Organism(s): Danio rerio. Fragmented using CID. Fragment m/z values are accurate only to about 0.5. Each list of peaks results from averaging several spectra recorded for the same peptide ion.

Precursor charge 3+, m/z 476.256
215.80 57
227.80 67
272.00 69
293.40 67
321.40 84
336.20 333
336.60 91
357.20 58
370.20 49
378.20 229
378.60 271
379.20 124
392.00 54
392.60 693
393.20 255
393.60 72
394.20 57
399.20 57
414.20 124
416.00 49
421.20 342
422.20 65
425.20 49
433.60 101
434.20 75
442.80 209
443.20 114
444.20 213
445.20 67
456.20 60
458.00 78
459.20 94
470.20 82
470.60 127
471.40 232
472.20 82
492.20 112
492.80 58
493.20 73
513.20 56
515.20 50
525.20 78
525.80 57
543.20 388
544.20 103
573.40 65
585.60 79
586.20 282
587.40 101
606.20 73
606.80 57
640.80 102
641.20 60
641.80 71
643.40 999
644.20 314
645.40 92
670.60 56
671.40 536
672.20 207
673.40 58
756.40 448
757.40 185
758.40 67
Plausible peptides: {"SQEVVQLGDPNIK": 0.99}
PTMs: none
Elemental formula: C61H103N17O22
Calculated monoisotopic mass: 1425.7464 Da
Intensity explained: 58%
Cleavages seen: 8 of 12
Assigned peaks:
643.40 y6
392.60 b7^2+
671.40 b6
756.40 y7
543.20 b5
421.20 b8^2+
336.20 b6^2+
586.20 y5
378.60 y7^2+
471.40 y4
444.20 b4
442.80 y8^2+
757.40 y7 isotope
492.20 y9^2+
544.20 b5 isotope
640.80 b12^2+
472.20 y4 isotope
445.20 b4 isotope
670.60 y12^2+